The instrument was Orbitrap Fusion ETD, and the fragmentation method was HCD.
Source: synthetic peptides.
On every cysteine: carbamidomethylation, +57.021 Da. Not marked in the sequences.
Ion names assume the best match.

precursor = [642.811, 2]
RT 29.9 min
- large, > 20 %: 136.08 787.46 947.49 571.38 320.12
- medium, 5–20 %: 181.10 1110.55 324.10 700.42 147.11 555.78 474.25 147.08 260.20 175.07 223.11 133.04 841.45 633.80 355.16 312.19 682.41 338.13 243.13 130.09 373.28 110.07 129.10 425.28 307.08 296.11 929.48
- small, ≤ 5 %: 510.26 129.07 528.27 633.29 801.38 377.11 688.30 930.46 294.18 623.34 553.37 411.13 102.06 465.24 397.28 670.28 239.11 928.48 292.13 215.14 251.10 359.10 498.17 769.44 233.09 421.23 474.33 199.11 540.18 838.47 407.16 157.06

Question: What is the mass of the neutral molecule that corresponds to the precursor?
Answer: 1283.607 Da, the result of (m/z minus 1.00728) times 2.

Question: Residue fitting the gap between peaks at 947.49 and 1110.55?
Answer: Observed difference: 163.06. Matching residue: tyrosine (Y). Residue mass: 163.06.

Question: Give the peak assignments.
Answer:
y1	147.11
y2	260.20
y3	373.28
y4	474.33
y5	571.38
y6	700.42
y7	787.46
y8	947.49
y8 2+	474.25
y9	1110.55
y9 2+	555.78
b2	175.07
b3	338.13
b4	498.17
y1-H2O	129.10
y1-NH3	130.09
y5-H2O	553.37
y6-H2O	682.41
y7-H2O	769.44
y8-H2O	929.48
y8-NH3	930.46
y8-H2O 2+	465.24
b2-H2O	157.06
b3-H2O	320.12
a2	147.08
PT-H2O internal	181.10
PT internal	199.11
TL internal	215.14
SY-CO internal	223.11
SY-H2O internal	233.09
SY internal	251.10
PTL-H2O internal	294.18
YC-CO internal	296.11
PTL internal	312.19
YC internal	324.10
CSE-H2O internal	359.10
CSE internal	377.11
SYC internal	411.13
PTLL internal	425.28
YCSE internal	540.18
imm E	102.06
imm C(cam)	133.04
imm Y	136.08

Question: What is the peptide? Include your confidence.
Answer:
- SSYCSEPTLLK (near certain, 99%)